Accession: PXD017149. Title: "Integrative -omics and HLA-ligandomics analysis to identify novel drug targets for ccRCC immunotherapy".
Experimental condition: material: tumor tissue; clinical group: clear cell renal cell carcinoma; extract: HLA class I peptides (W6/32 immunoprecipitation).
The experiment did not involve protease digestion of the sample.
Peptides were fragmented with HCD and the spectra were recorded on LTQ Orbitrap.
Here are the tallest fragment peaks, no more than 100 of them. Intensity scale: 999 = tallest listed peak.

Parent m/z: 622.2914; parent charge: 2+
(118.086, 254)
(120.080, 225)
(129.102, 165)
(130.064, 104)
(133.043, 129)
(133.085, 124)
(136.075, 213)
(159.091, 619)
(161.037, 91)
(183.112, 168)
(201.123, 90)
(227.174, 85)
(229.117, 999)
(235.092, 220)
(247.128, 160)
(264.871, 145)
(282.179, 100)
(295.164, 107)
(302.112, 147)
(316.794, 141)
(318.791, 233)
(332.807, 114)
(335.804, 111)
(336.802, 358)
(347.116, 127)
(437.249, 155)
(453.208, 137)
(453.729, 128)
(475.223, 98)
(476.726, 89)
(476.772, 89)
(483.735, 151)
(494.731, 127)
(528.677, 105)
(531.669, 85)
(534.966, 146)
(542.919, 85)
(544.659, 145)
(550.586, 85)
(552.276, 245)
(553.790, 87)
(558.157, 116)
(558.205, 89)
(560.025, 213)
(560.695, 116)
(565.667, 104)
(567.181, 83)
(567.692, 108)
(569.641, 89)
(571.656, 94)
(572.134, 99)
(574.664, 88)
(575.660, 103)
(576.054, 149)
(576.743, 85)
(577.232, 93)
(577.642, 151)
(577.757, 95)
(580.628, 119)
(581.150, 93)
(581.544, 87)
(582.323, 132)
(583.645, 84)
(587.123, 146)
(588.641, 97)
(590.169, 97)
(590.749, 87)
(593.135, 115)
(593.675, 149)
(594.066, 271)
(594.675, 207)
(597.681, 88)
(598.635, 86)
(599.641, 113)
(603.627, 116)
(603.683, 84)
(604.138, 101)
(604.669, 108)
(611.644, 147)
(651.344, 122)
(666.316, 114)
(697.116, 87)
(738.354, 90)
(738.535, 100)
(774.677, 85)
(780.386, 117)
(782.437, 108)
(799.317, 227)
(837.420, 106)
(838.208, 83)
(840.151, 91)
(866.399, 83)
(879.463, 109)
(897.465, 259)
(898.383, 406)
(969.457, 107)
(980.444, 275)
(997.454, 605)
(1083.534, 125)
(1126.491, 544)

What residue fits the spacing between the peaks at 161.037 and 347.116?
Subtraction gives 186.079, which matches the residue mass of tryptophan (W) (186.079).

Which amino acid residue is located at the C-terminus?
Valine (V).

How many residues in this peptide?
Length: 11 residues.

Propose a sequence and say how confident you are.
GCWDSIHVVEV (confidence 99%)

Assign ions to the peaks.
[(118.086, "y1"), (247.128, "y2"), (582.323, "y5"), (782.437, "y7"), (897.465, "y8"), (1083.534, "y9"), (161.037, "b2"), (347.116, "b3"), (799.317, "b7"), (898.383, "b8"), (997.454, "b9"), (1126.491, "b10"), (229.117, "y2-H2O"), (133.043, "a2"), (969.457, "a9"), (437.249, "internal SIHV"), (453.208, "internal DSIH"), (159.091, "immonium W")]

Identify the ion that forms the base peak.
Identity of m/z 229.117: y2-H2O - the last 2 residues (EV), charge 1+ after loss of water.

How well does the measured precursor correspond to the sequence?
The expected m/z is 622.2924, making the error -1.7 ppm.